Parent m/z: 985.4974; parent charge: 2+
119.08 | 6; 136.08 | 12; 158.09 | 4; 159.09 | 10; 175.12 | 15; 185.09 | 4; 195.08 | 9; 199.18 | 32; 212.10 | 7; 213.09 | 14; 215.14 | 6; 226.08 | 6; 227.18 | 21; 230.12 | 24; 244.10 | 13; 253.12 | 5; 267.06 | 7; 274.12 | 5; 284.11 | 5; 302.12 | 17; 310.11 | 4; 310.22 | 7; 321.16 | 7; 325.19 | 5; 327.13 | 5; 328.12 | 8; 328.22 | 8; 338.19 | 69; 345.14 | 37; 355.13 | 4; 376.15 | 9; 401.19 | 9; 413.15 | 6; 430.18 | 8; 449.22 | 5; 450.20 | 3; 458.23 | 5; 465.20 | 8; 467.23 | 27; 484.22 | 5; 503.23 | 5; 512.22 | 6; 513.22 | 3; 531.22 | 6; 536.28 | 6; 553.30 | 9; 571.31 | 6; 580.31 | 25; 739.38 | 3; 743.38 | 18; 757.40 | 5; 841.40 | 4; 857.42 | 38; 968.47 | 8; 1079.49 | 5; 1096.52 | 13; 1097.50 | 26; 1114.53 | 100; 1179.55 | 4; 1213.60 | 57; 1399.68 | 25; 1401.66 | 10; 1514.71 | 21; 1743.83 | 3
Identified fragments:
- y1, 175.12
- y2, 338.19
- y3, 467.23
- y4, 580.31
- y5, 743.38
- y6, 857.42
- y8, 1114.53
- y9, 1213.60
- y10, 1399.68
- y11, 1514.71
- y13, 1743.83
- b2, 227.18
- b3, 328.22
- b5, 571.31
- b6, 757.40
- y1-NH3, 158.09
- y2-NH3, 321.16
- y3-H2O, 449.22
- y3-NH3, 450.20
- y8-H2O, 1096.52
- y8-NH3, 1097.50
- b3-H2O, 310.22
- b5-H2O, 553.30
- b6-H2O, 739.38
- a2, 199.18
- int TQ-H2O, 212.10
- int LT, 215.14
- int TQ, 230.12
- int QD, 244.10
- int DW-CO, 274.12
- int DW, 302.12
- int TQD-H2O, 327.13
- int TQD, 345.14
- int DWV, 401.19
- int QDW, 430.18
- int LTQD, 458.23
- int TQDW, 531.22
- imm Y, 136.08
- imm W, 159.09
Proposed peptide: LLTQDWVQENYLEYR (strong)
PTMs: none
Calculated monoisotopic mass: 1968.9581 Da
Precursor mass error: +11.2 ppm
Intensity explained: 82%
Observed mass: 1968.980 Da

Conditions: Sample from Homo sapiens. The peptides come from proteins digested with trypsin. How were the ions fragmented? By HCD.